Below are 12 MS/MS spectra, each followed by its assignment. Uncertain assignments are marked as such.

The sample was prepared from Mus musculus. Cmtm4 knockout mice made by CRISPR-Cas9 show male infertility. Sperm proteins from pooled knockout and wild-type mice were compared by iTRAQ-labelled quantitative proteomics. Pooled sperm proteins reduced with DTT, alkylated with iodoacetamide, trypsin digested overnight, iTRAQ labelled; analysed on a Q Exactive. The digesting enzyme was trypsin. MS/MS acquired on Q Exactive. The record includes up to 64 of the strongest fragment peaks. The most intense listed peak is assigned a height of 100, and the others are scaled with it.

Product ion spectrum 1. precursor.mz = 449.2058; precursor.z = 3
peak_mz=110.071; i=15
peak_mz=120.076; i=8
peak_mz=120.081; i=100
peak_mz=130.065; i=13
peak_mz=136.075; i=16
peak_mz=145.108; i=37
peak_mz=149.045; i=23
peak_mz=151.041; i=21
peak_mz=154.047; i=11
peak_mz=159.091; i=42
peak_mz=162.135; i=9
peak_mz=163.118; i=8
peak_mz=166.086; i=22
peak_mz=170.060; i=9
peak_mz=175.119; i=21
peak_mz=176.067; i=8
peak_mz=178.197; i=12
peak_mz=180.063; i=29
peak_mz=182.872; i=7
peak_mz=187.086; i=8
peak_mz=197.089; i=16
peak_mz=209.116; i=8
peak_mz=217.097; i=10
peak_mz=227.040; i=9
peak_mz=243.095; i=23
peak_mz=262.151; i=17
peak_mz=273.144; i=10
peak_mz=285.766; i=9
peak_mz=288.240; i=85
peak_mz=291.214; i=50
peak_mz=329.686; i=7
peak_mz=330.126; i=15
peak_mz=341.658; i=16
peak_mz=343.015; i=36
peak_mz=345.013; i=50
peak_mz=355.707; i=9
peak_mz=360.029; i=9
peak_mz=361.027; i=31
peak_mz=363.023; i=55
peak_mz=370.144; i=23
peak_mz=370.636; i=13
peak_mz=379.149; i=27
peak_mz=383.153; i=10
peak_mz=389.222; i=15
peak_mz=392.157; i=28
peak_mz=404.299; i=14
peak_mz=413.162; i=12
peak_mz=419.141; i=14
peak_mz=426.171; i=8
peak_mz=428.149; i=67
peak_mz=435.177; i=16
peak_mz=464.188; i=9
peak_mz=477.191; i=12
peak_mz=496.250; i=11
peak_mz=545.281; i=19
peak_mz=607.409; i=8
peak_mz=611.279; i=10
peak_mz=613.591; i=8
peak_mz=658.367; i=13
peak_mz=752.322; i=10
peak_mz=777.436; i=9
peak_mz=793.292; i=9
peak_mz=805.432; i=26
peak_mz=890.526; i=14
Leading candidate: unassigned
Neutral mass: 1344.596 Da

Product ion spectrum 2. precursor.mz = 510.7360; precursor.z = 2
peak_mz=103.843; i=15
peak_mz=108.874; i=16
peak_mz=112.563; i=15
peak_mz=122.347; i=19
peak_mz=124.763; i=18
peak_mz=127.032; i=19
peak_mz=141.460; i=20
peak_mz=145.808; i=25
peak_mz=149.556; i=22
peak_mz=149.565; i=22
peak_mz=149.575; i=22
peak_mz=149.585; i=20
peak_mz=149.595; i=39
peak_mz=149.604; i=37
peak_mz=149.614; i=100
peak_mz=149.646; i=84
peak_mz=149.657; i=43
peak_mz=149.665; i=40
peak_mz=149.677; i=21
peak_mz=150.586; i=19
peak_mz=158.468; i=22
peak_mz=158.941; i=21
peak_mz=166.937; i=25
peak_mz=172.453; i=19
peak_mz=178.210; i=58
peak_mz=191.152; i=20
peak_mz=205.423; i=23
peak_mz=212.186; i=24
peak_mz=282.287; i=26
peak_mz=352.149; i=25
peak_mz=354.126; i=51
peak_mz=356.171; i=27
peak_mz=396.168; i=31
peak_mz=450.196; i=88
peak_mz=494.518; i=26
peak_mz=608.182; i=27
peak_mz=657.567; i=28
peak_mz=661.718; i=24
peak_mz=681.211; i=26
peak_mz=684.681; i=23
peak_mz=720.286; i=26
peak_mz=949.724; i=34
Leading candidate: no confident match
Neutral mass: 1019.457 Da

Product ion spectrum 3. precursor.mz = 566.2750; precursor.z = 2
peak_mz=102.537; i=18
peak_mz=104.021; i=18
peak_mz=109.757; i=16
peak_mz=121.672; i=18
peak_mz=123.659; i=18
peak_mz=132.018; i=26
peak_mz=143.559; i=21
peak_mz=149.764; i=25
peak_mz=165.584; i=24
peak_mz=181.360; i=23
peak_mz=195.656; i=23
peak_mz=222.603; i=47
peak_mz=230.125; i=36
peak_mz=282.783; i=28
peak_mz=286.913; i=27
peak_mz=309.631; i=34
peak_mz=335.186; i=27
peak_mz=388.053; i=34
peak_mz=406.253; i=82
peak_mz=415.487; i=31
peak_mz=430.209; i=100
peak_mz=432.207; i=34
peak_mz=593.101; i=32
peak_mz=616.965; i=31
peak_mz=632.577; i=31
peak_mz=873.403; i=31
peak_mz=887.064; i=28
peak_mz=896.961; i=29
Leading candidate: unidentified
Neutral mass: 1130.535 Da

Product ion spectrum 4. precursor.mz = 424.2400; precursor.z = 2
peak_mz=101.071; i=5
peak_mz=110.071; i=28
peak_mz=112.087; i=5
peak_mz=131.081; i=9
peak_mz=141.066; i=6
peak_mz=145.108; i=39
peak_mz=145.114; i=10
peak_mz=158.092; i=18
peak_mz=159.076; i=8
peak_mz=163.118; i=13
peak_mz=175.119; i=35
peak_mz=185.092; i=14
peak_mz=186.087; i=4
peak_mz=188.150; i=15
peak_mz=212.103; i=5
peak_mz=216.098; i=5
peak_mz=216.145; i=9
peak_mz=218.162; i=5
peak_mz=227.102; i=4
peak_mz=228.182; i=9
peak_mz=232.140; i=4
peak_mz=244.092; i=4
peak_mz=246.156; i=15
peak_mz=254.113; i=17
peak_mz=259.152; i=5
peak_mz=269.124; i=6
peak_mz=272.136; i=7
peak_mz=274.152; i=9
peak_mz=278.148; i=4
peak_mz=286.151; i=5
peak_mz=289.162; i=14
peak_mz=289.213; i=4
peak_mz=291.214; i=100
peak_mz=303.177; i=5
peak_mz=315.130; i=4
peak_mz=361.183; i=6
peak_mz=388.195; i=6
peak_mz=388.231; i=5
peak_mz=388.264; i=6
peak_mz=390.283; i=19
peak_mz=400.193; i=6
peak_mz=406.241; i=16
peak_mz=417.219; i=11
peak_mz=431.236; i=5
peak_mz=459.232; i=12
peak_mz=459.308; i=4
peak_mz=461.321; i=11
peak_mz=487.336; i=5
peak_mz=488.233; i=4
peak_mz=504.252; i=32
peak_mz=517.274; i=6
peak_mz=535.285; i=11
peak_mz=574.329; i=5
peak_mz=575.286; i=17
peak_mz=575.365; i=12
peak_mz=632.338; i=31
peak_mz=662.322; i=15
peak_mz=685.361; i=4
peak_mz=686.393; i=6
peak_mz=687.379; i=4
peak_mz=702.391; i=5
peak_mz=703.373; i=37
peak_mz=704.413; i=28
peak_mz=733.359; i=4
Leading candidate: no reliable match
Neutral mass: 846.465 Da

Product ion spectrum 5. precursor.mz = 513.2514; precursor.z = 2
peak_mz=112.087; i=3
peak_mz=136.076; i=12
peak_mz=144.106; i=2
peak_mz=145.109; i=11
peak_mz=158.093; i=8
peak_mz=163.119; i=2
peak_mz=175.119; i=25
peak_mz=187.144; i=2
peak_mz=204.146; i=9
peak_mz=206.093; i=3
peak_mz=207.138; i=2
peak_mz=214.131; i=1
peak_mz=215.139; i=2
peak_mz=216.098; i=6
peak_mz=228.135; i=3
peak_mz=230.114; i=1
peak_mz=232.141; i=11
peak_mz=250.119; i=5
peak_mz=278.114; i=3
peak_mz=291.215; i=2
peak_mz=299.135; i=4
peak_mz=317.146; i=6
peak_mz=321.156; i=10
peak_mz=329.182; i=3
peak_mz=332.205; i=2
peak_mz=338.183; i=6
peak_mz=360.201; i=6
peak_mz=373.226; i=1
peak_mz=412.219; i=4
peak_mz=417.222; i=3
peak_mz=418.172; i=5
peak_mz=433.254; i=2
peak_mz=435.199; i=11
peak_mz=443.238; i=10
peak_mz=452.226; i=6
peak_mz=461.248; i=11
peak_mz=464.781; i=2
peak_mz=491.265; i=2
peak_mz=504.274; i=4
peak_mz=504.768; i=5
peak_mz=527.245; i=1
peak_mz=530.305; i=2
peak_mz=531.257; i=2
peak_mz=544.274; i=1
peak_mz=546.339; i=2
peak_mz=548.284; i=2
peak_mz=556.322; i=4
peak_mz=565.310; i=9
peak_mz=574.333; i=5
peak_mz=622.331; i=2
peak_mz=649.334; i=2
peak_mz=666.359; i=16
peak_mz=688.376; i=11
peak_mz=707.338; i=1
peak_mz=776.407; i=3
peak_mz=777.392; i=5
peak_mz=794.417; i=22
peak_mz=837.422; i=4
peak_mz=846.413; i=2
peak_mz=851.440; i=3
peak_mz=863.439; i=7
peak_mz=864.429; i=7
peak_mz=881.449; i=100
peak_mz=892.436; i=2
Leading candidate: unassigned
Neutral mass: 1024.488 Da

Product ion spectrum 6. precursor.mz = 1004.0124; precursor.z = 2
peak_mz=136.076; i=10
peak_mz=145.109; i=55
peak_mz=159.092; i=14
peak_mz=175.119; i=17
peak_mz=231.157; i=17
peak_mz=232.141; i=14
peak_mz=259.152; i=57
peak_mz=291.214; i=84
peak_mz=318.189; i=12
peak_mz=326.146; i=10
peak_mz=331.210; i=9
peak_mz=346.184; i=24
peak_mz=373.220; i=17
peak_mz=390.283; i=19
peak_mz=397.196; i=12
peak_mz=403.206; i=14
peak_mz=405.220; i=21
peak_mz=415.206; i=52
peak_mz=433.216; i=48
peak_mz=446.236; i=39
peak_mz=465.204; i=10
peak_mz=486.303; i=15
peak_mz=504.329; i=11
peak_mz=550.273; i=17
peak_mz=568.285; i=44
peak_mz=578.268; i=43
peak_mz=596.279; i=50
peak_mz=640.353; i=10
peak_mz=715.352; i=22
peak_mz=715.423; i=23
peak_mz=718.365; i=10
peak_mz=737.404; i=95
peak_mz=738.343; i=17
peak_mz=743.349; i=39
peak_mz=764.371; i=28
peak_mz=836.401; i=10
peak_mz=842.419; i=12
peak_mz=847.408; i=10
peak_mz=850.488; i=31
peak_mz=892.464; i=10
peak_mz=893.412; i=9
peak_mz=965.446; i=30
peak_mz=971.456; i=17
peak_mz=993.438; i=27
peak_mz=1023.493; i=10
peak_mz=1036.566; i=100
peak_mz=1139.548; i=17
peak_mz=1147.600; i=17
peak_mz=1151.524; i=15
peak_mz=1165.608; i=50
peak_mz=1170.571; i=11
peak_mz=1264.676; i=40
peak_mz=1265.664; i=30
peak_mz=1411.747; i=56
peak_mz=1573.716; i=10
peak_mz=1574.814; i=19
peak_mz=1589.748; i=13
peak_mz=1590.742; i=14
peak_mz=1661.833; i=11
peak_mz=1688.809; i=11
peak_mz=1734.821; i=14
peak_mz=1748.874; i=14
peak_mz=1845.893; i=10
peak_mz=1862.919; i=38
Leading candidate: no reliable match
Neutral mass: 2006.010 Da

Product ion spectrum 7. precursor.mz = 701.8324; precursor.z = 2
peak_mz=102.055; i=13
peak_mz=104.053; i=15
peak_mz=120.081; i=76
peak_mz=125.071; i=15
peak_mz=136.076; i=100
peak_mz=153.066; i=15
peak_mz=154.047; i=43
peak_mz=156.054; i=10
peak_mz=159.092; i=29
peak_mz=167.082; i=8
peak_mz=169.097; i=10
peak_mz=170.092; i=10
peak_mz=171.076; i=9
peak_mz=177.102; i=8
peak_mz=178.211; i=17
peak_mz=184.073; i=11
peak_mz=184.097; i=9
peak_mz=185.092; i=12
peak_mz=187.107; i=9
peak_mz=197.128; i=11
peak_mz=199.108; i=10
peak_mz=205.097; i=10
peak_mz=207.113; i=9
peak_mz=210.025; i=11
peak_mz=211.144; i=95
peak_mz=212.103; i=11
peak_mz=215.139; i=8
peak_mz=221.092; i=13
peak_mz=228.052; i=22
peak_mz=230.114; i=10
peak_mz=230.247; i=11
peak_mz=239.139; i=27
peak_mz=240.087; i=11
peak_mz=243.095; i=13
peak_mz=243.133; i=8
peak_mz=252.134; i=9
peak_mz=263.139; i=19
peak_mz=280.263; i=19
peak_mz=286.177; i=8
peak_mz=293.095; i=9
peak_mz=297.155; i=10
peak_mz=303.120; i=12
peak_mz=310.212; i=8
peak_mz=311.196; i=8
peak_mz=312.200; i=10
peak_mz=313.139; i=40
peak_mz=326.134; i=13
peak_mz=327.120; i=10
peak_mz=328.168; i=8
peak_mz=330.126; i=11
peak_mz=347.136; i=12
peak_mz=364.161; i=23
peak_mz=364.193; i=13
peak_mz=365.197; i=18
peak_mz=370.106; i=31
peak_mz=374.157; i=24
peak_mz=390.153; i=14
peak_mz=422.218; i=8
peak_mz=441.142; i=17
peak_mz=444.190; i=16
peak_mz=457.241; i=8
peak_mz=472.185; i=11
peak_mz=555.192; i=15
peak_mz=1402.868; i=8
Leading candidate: none found
Neutral mass: 1401.650 Da

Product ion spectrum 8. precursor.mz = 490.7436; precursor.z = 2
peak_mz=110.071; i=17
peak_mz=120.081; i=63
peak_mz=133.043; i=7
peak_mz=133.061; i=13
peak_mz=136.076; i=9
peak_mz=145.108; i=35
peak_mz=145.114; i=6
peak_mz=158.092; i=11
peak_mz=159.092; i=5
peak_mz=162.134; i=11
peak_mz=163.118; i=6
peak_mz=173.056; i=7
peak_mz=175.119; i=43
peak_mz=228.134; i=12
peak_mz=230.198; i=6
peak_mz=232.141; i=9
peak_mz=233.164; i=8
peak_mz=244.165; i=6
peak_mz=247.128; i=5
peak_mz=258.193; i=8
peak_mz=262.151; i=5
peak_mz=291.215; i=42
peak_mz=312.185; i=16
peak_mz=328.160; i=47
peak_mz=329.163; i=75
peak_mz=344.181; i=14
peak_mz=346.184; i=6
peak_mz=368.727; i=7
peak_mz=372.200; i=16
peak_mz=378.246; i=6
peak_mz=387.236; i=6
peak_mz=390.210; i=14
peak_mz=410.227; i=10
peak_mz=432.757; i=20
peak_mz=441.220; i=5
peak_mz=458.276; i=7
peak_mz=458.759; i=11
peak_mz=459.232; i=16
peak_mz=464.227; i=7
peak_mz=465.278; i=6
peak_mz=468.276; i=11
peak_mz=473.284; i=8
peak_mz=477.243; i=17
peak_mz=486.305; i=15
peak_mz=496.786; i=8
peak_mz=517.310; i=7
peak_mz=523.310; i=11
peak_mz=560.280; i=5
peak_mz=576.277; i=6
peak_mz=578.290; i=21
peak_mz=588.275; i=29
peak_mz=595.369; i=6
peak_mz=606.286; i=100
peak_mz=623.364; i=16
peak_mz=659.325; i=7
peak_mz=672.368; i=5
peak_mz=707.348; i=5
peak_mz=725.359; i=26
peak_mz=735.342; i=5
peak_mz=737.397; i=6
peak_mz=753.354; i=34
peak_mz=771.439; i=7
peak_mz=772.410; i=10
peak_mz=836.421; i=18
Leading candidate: unassigned
Neutral mass: 979.473 Da

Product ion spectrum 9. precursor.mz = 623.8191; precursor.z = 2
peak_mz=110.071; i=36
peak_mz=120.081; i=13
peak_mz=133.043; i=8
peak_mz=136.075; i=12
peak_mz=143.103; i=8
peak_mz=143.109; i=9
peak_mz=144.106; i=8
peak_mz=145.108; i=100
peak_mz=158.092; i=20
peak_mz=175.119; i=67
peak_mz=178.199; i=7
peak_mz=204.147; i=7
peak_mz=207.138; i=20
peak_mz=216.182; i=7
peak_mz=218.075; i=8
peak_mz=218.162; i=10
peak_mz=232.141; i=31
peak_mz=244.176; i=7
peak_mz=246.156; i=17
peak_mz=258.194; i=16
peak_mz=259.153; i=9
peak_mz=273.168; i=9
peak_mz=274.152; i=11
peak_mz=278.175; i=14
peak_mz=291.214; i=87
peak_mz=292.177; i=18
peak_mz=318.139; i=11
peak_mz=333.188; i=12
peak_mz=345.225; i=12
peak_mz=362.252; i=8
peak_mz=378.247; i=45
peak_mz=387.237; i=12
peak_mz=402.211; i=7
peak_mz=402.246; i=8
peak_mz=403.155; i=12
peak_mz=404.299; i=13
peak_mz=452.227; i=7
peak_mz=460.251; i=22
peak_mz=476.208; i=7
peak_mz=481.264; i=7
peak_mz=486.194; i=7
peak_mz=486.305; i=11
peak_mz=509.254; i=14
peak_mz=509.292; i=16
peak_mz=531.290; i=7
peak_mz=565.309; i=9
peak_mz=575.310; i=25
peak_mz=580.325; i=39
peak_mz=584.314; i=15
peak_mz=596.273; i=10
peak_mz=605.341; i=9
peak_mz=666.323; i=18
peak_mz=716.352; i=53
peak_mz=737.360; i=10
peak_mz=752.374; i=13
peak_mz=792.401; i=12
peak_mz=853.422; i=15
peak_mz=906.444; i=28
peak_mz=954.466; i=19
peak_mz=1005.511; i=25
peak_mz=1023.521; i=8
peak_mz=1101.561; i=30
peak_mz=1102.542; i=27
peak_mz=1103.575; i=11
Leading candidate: no reliable match
Neutral mass: 1245.624 Da

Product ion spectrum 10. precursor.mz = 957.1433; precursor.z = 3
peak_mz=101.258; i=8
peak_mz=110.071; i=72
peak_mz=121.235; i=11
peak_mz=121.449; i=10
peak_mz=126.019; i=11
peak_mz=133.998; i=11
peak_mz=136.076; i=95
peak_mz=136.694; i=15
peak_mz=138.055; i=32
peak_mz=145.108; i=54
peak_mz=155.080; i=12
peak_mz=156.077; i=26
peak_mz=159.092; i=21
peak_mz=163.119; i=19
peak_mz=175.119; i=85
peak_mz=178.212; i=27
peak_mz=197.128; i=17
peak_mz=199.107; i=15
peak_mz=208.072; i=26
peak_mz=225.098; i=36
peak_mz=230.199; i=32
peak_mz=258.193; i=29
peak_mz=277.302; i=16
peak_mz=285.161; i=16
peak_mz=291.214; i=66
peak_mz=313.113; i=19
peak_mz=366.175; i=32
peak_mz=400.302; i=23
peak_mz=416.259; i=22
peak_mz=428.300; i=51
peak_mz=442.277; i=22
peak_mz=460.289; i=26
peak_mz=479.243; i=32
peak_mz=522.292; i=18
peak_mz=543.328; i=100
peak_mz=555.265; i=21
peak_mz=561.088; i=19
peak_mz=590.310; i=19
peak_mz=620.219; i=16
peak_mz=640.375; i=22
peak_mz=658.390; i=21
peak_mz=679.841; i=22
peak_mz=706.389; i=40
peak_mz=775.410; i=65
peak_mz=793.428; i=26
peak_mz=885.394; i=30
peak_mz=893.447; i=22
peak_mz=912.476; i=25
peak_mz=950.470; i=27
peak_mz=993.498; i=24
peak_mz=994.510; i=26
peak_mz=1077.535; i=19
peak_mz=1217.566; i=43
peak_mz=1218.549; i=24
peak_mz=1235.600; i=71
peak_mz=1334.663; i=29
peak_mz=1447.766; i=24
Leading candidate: no peptide assigned
Neutral mass: 2868.408 Da

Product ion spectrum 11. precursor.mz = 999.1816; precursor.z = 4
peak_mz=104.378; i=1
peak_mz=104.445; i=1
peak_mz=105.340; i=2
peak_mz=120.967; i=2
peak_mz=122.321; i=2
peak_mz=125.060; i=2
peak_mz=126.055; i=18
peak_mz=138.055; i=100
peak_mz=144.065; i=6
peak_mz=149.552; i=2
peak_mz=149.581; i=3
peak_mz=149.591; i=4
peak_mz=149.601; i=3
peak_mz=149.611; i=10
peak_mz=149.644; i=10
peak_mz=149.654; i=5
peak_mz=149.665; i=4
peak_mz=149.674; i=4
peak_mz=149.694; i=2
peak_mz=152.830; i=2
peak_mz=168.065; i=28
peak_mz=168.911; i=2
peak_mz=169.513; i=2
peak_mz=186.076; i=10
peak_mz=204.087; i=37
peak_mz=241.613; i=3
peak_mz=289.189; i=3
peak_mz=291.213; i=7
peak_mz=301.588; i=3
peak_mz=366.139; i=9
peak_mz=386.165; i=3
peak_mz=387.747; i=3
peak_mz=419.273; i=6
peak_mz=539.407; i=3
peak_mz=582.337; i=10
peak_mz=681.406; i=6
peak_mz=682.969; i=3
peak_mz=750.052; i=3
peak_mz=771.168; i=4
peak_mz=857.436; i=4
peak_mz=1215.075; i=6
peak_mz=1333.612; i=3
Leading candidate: unassigned
Neutral mass: 3992.697 Da

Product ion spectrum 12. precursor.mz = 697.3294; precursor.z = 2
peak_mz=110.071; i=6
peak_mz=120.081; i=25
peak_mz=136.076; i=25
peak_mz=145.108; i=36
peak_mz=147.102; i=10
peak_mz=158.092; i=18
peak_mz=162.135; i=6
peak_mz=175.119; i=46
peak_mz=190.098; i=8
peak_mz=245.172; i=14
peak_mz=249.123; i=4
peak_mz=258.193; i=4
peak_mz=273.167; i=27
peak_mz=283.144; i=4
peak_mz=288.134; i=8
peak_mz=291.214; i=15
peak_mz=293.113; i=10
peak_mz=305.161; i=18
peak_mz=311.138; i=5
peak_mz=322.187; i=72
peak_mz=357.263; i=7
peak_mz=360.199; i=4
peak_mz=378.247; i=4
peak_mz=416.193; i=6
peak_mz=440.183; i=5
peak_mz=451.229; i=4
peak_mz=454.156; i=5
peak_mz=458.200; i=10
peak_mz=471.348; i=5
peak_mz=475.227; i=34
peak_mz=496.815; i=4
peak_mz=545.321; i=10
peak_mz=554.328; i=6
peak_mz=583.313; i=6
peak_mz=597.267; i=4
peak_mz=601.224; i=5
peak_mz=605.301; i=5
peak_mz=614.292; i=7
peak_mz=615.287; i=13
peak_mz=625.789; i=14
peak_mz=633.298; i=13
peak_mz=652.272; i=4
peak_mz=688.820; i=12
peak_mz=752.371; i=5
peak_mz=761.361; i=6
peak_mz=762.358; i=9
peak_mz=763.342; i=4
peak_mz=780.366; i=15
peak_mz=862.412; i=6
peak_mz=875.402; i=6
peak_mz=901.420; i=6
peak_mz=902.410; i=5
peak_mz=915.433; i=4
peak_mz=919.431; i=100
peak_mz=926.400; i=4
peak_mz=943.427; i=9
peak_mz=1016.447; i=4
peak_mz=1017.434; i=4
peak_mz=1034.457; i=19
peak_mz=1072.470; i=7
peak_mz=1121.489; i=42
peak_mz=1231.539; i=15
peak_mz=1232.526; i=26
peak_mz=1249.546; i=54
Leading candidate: not identified
Neutral mass: 1392.644 Da